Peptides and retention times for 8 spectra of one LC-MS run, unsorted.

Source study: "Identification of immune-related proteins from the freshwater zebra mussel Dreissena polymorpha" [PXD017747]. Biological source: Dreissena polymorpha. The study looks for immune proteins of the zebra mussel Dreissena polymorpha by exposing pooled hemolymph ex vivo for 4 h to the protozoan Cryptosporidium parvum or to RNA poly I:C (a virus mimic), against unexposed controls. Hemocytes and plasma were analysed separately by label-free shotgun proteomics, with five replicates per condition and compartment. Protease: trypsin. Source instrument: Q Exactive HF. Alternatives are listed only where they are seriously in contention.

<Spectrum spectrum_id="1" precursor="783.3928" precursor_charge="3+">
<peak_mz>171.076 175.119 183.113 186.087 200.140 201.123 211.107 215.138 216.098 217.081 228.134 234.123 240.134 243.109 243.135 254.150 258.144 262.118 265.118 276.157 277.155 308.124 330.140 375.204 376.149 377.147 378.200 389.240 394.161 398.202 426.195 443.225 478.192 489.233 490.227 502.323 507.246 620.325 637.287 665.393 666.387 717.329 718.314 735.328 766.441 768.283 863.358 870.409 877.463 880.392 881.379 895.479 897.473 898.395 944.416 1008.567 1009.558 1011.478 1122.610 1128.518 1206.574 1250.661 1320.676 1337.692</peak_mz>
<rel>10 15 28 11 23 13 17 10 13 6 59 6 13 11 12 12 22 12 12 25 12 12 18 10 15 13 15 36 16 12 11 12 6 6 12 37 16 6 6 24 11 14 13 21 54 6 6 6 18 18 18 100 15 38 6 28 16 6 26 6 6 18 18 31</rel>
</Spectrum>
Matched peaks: {"y2 +EK": 276.157, "y3 +L": 389.240, "y4 +L": 502.323, "y5 +Y": 665.393, "y6 +T": 766.441, "y7 +E": 895.479, "y8 +I": 1008.567, "y9 +N": 1122.610, "y11 +GA": 1250.661, "y12 +S": 1337.692, "b2 +IN": 228.134, "b3 +F": 375.204, "b4 +D": 490.227, "b7 +TSG": 735.328, "b8 +Y": 898.395, "b9 +I": 1011.478, "y2-H2O": 258.144, "y7-H2O": 877.463, "y12-NH3": 1320.676, "b2-NH3": 211.107, "b7-H2O": 717.329, "b7-NH3": 718.314, "b8-H2O": 880.392, "b8-NH3": 881.379, "a2": 200.140, "int. IS-H2O": 183.113, "int. AN": 186.087, "int. IS": 201.123, "int. IE-CO": 215.138, "int. SGA": 216.098, "int. DT": 217.081, "int. NF-CO": 234.123, "int. GAN": 243.109, "int. IE": 243.135, "int. NF": 262.118, "int. TY": 265.118, "int. YI": 277.155, "int. SGY": 308.124, "int. SGAN": 330.140, "int. ETY-H2O": 376.149, "int. NFD": 377.147, "int. TYL": 378.200, "int. ETY": 394.161, "int. NFDT": 478.192, "int. IETY": 507.246}
Peptide matches: {"INFDTSGYISGANIETYLLEK": "99%"}
Retention time: 82.6 min

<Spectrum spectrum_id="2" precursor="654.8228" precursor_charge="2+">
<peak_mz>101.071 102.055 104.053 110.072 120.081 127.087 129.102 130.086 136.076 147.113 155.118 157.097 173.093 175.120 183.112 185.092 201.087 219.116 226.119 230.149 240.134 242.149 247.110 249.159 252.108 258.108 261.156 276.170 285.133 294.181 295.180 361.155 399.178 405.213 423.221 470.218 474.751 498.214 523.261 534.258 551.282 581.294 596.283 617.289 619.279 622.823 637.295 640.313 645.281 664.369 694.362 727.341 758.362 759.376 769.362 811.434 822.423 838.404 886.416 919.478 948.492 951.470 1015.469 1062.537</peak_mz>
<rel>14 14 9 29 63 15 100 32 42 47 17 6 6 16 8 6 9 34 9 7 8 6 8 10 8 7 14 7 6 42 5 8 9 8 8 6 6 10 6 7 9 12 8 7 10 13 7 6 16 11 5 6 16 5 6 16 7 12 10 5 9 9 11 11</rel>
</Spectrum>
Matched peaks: {"y1 +K": 147.113, "y2 +F": 294.181, "y3 +E": 423.221, "y4 +Q": 551.282, "y5 +I": 664.369, "y6 +F": 811.434, "y7 +H": 948.492, "y7^2+": 474.751, "y8 +N": 1062.537, "b2 +M[+15.9949]V": 247.110, "b3 +N": 361.155, "b4 +H": 498.214, "b5 +F": 645.281, "b6 +I": 758.362, "b7 +Q": 886.416, "b8 +E": 1015.469, "y1-H2O": 129.102, "y1-NH3": 130.086, "y2-H2O": 276.170, "y3-H2O": 405.213, "y4-NH3": 534.258, "y8-NH3^2+": 523.261, "b2-CH4SO": 183.112, "b6-CH4SO": 694.362, "b7-CH4SO": 822.423, "b8-CH4SO": 951.470, "a2": 219.116, "a4": 470.218, "a5": 617.289, "precursor-CH4SO^2+": 622.823, "int. IQ": 242.149, "int. NH": 252.108, "int. QE": 258.108, "int. HF": 285.133, "int. NHF": 399.178, "immonium Q": 101.071, "immonium E": 102.055, "immonium M": 104.053, "immonium H": 110.072, "immonium F": 120.081}
Peptide matches: {"M[+15.9949]VNHFIQEFK": "99%"}
Retention time: 42.1 min

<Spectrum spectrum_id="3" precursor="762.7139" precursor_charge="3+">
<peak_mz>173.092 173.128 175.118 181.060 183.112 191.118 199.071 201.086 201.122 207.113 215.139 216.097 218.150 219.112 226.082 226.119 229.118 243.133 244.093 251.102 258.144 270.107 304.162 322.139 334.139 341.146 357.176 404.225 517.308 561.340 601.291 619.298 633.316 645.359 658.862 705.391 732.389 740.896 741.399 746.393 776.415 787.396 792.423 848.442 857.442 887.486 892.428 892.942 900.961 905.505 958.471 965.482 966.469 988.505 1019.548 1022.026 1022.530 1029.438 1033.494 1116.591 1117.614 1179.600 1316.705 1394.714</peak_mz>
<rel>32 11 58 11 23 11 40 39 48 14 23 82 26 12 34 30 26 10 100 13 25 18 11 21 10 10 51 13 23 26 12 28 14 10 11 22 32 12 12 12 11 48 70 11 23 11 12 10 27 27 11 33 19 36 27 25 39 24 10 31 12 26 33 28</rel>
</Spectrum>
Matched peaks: {"y5": 633.316, "y6 +I": 746.393, "y8 +NQ": 988.505, "y9 +K": 1116.591, "y11 +SL": 1316.705, "y11^2+": 658.862, "y14^2+ +YAY": 857.442, "y15^2+ +S": 900.961, "y16^2+ +E": 965.482, "y17^2+ +L": 1022.026, "b2 +NE": 244.093, "b3 +L": 357.176, "y2-H2O": 258.144, "y14-H2O^2+": 848.442, "b2-H2O": 226.082, "a2": 216.097, "int. SYA": 322.139, "y17^2+ M+1": 1022.530}
Peptide matches: {"NELESYAYSLKNQINDKEK": "99%"}
Retention time: 56.5 min

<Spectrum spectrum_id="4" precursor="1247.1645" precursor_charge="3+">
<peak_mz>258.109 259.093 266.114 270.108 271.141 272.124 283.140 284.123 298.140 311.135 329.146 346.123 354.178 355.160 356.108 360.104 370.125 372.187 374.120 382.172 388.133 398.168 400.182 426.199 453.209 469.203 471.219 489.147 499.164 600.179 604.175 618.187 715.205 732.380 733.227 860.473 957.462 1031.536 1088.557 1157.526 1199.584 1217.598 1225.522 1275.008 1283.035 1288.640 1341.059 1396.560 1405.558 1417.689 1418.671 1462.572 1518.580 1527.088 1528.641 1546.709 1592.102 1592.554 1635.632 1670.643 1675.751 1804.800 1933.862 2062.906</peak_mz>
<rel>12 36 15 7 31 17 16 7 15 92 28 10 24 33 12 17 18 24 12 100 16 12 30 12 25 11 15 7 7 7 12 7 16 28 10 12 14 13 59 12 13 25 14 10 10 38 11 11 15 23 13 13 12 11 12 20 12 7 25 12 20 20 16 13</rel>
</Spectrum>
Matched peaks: {"y6": 732.380, "y7 +K": 860.473, "y9 +GN": 1031.536, "y10 +G": 1088.557, "y11 +E": 1217.598, "y12 +A": 1288.640, "y13 +E": 1417.689, "y14 +E": 1546.709, "y15 +E": 1675.751, "y16 +E": 1804.800, "y17 +E": 1933.862, "y18 +E": 2062.906, "y21^2+ +EEE": 1225.522, "y22^2+ +D": 1283.035, "y25^2+ +DED": 1462.572, "y26^2+ +E": 1527.088, "y29^2+ +ASE": 1670.643, "b3 +EAA": 272.124, "b4 +G": 329.146, "b5 +A": 400.182, "b6 +A": 471.219, "y11-H2O": 1199.584, "y24-NH3^2+": 1396.560, "y26-NH3^2+": 1518.580, "b4-H2O": 311.135, "b5-H2O": 382.172, "b6-H2O": 453.209, "a5": 372.187, "int. AEG": 258.109, "int. EE": 259.093, "int. AAGA": 271.141, "int. SEE": 346.123, "int. EED-H2O": 356.108, "int. DED": 360.104, "int. EEE-H2O": 370.125, "int. EED": 374.120, "int. EEE": 388.133, "int. EDED": 489.147}
Peptide matches: {"EAAGAASEEDEDDEEEEEEEEEAEGGNKKLDDEL": "99%"}
Retention time: 51.7 min

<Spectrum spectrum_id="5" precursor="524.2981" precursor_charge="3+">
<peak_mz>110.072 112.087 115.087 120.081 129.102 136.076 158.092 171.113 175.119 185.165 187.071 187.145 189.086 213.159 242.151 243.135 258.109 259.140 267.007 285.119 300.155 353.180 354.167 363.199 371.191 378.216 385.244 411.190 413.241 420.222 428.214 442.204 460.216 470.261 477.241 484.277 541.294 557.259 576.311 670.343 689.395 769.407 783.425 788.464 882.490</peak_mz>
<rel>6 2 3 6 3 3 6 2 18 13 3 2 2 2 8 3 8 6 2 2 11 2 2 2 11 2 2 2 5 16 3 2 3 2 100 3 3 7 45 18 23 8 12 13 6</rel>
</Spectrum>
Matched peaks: {"y1 +R": 175.119, "y3 +ST": 363.199, "y4 +G": 420.222, "y5 +G": 477.241, "y6 +V": 576.311, "y7 +L": 689.395, "y8 +V": 788.464, "b2 +IG": 171.113, "b3 +E": 300.155, "b4 +I": 413.241, "b5 +Q": 541.294, "b6 +E": 670.343, "b7 +I": 783.425, "b8 +V": 882.490, "y1-NH3": 158.092, "y2-NH3": 259.140, "y5-NH3": 460.216, "a4": 385.244, "int. IV-CO": 185.165, "int. GE": 187.071, "int. ST": 189.086, "int. IV": 213.159, "int. IQ": 242.151, "int. EI": 243.135, "int. QE": 258.109, "int. EIQ-H2O": 353.180, "int. EIQ": 371.191, "int. GEIQ": 428.214, "int. QEIV": 470.261, "int. IQEI": 484.277, "immonium R-NH3": 112.087}
Peptide matches: {"IGEIQEIVLVGGSTR": "99%"}
Retention time: 72.8 min

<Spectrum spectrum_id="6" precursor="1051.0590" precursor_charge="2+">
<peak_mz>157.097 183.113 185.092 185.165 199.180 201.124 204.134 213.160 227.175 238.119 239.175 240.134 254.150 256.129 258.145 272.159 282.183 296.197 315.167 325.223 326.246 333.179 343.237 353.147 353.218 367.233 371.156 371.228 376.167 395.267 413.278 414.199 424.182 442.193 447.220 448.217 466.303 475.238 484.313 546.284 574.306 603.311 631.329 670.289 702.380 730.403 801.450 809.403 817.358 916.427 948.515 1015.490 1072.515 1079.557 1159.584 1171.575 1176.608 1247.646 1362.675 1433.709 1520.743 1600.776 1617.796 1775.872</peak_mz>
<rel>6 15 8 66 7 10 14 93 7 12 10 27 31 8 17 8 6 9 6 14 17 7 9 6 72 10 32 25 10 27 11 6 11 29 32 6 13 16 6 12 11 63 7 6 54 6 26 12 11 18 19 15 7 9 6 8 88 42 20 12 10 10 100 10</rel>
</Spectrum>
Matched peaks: {"y2 +GK": 204.134, "y3 +E": 333.179, "y4 +N": 447.220, "y5 +V": 546.284, "y6 +G": 603.311, "y7 +V": 702.380, "y8 +V": 801.450, "y9 +F": 948.515, "y10 +M": 1079.557, "y11 +P": 1176.608, "y12 +A": 1247.646, "y13 +D": 1362.675, "y14 +A": 1433.709, "y15 +S": 1520.743, "y16 +P": 1617.796, "y16^2+": 809.403, "y18 +SA": 1775.872, "b2 +VI": 213.160, "b3 +I": 326.246, "b4 +S": 413.278, "b5 +A": 484.313, "y3-H2O": 315.167, "y11-NH3": 1159.584, "y16-NH3": 1600.776, "b4-H2O": 395.267, "b5-H2O": 466.303, "a2": 185.165, "int. VG": 157.097, "int. IS-H2O": 183.113, "int. PS": 185.092, "int. II-CO": 199.180, "int. IS": 201.124, "int. II": 227.175, "int. SAP-H2O": 238.119, "int. ISA-H2O": 254.150, "int. SAP": 256.129, "int. ISA": 272.159, "int. PSAD": 371.156, "int. PMF": 376.167, "int. PSADA": 442.193, "int. PMFV": 475.238, "int. PMFVV": 574.306, "int. PMFVVG": 631.329}
Peptide matches: {"VIISAPSADAPMFVVGVNEGK": "99%"}
Retention time: 77.1 min

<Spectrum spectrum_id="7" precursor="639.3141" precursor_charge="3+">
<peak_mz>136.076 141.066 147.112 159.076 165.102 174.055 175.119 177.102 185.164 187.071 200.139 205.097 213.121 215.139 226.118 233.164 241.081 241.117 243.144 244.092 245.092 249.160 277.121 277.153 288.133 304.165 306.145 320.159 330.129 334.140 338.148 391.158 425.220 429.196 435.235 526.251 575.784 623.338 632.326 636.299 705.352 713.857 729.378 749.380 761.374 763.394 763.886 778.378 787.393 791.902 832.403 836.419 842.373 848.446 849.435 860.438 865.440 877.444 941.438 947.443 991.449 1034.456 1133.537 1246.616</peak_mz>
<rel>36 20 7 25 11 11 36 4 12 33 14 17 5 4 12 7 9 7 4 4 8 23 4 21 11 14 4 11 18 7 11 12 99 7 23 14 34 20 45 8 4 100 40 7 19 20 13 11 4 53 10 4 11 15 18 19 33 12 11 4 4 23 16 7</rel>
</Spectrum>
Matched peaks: {"y1 +R": 175.119, "y3 +PY": 435.235, "y7": 849.435, "y7^2+": 425.220, "y9^2+ +SD": 526.251, "y10^2+ +V": 575.784, "y11^2+ +L": 632.326, "y12^2+ +Y": 713.857, "y13^2+ +V": 763.394, "y14^2+ +G": 791.902, "b2 +GE": 187.071, "b3 +F": 334.140, "b4 +G": 391.158, "b8": 865.440, "y7-NH3": 832.403, "y9-NH3": 1034.456, "y10-NH3": 1133.537, "y11-NH3": 1246.616, "a2": 159.076, "a3": 306.145, "int. FG-CO": 177.102, "int. FG": 205.097, "int. YL-CO": 249.160, "int. YL": 277.153, "int. FGV": 304.165, "int. GVY": 320.159, "immonium Y": 136.076}
Peptide matches: {"GEFGVYLVSDGSNRPYR": "99%"}
Retention time: 57.0 min

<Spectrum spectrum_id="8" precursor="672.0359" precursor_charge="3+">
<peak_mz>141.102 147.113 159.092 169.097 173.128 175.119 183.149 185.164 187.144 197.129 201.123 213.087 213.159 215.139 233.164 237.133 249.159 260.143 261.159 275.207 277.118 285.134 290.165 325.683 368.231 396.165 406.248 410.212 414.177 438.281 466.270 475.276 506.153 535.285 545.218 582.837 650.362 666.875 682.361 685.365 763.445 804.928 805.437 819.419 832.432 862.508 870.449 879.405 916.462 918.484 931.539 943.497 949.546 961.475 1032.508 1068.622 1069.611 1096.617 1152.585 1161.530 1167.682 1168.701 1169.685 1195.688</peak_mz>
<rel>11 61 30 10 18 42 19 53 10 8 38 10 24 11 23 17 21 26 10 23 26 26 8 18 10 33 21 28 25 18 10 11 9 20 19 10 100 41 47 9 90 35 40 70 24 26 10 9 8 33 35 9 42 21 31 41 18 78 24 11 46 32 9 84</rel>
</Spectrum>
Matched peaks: {"y1 +K": 147.113, "y2 +K": 275.207, "y3 +M": 406.248, "y4 +E": 535.285, "y5 +F": 682.361, "y6 +H": 819.419, "y6^2+": 410.212, "y7 +V": 918.484, "y9 +SF": 1152.585, "b2 +AP": 169.097, "b4 +IR": 438.281, "b6 +PD": 650.362, "b6^2+": 325.683, "b7 +I": 763.445, "b8 +V": 862.508, "b9 +S": 949.546, "b9^2+": 475.276, "b10 +F": 1096.617, "b11 +V": 1195.688, "b12^2+ +H": 666.875, "b14^2+ +FE": 804.928, "b15^2+ +M": 870.449, "b9-H2O": 931.539, "b9-H2O^2+": 466.270, "a2": 141.102, "a10": 1068.622, "a11": 1167.682, "int. IV-CO": 185.164, "int. PD": 213.087, "int. IV": 213.159, "int. VH": 237.133, "int. MK": 260.143, "int. FE": 277.118, "int. HF": 285.134, "int. HFE-H2O": 396.165, "int. HFE": 414.177, "int. HFEM": 545.218, "b14^2+ M+1": 805.437}
Peptide matches: {"APIRPDIVSFVHFEMKK": "99%"}
Retention time: 62.9 min